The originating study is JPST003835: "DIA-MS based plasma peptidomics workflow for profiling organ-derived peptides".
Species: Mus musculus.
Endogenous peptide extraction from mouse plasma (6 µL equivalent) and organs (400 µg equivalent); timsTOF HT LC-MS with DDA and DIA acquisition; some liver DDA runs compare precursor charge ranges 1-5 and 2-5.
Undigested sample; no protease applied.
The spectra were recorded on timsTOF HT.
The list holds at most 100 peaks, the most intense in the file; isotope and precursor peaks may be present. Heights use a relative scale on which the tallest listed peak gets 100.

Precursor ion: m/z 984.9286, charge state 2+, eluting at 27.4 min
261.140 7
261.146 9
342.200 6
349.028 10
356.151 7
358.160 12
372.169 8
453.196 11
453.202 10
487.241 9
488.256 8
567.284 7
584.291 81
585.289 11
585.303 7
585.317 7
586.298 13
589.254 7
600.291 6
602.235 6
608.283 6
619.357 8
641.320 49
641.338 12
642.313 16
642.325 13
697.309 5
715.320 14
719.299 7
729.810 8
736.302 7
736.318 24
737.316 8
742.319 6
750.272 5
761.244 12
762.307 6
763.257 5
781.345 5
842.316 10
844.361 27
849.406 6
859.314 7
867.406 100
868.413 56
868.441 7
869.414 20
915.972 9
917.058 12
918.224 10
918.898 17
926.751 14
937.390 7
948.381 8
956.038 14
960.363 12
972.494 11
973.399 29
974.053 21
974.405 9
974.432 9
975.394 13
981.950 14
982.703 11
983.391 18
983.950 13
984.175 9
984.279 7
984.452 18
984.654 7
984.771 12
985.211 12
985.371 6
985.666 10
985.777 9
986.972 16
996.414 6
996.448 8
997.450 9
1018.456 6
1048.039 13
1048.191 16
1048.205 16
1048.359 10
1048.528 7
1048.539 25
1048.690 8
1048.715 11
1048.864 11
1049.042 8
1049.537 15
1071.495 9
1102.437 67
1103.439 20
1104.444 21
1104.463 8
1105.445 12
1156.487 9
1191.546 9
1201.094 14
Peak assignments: 867.406 [y8] | 584.291 [y5] | 1102.437 [b9] | 868.413 [y8 13C] | 641.320 [y6] | 973.399 [b8] | 844.361 [b7] | 1104.444 [b9 13C2] | 869.414 [y8 13C2] | 1103.439 [b9 13C] | 715.320 [b6] | 642.325 [y6 13C] | 1105.445 [b9 13C3] | 453.196 [int(PPEE)] | 997.450 [y9 13C] | 974.405 [b8 13C] | 261.146 [y2] | 487.241 [y4] | 372.169 [y3-H2O] | 996.448 [y9] | 849.406 [y8-H2O] | 342.200 [b3] | 600.291 [b5] | 697.309 [b6-H2O]
Candidate sequences: {"VLEEEDEEEPEGPPEEL": 0.99}
PTMs: none | Molecular formula: C83H125N17O38 | Theoretical neutral mass: 1967.8371 Da | Matched intensity: 43% | Backbone bonds with an ion: 10 of 16 | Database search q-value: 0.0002 | Taxon: Mus musculus | Neutral mass: 1967.843 Da